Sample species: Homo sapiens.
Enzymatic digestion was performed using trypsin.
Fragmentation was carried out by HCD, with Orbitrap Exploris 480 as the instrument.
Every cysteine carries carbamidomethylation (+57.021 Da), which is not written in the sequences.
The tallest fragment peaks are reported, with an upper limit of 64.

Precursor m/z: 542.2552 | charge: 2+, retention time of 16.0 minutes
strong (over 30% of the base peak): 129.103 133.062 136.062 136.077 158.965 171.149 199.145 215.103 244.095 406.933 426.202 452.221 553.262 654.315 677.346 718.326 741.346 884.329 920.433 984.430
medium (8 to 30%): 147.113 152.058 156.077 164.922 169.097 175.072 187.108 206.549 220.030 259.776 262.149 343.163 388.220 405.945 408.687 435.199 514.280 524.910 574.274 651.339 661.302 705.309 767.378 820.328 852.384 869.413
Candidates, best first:
1. VDQSTTSM[+15.9949]AK [99%]
Formula: C42H74N12O19S
Precursor mass error: +4.1 ppm
Share of listed intensity explained: 43%
Bonds covered: 7 of 9
Residues the ladder does not order: S7-A9
Assignments: 741.346 -> y7, 654.315 -> y6, 677.346 -> y7-CH4SO, 426.202 -> y8-H2O^2+, 984.430 -> y9, 553.262 -> y5, 129.103 -> y1-H2O, 215.103 -> b2, 452.221 -> y4, 920.433 -> y9-CH4SO, 187.108 -> a2, 869.413 -> y8, 852.384 -> y8-NH3, 343.163 -> b3, 147.113 -> y1, 388.220 -> y4-CH4SO, 435.199 -> y8^2+